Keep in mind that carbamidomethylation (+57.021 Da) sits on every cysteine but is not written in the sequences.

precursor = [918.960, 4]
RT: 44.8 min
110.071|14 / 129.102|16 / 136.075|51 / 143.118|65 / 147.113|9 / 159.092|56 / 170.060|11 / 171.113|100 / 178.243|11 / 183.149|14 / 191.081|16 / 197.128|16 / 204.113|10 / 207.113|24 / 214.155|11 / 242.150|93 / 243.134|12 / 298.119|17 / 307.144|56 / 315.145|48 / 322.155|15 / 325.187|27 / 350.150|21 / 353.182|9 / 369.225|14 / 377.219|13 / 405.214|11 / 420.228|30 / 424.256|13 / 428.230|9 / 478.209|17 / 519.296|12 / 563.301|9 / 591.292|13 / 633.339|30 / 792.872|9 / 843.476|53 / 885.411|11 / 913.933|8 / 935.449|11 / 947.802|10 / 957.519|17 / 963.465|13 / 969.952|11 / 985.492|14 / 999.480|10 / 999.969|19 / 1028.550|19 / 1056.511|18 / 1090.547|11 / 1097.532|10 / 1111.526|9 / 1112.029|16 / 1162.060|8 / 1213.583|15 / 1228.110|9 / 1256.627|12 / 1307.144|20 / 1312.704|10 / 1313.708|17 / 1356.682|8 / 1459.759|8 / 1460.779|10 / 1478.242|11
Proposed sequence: GLAYWQIEVTGPNHDLHSGHFGGAVANPINVLCK via the M+1 peak
Chance of being right: 55%
Also possible: GLAYWQIEVTGPN[Deamidated]HDLHSGHFGGAVANPINVLCK - 30%
Peak assignments (first sequence): 147.113 = y1; 307.144 = y2; 420.228 = y3; 519.296 = y4; 633.339 = y5; 843.476 = y7; 957.519 = y8; 1028.550 = y9; 1312.704 = y13; 171.113 = b2; 242.150 = b3; 405.214 = b4; 591.292 = b5; 129.102 = y1-H2O; 143.118 = a2; 214.155 = a3; 377.219 = a4; 563.301 = a5; 243.134 = internal-IE; 315.145 = internal-WQ; 322.155 = internal-YW-CO; 325.187 = internal-NPI; 350.150 = internal-YW; 424.256 = internal-PINV; 428.230 = internal-WQI; 478.209 = internal-YWQ; 110.071 = Imm-H; 136.075 = Imm-Y; 159.092 = Imm-W; 1313.708 = y13 13C

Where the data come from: Sampled organism(s): Prevotella intermedia ATCC 25611 = DSM 20706. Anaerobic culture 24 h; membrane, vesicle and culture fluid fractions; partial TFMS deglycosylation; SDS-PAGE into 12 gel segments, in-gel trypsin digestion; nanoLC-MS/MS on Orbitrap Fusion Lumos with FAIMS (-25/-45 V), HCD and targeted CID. Experimental condition: strain: ATCC 25611; medium: brain-heart infusion and tryptic soy broth with hemin, vitamin K and cysteine; time: 24 h growth. Digestion enzyme: trypsin. The peptides were measured on Orbitrap Fusion Lumos.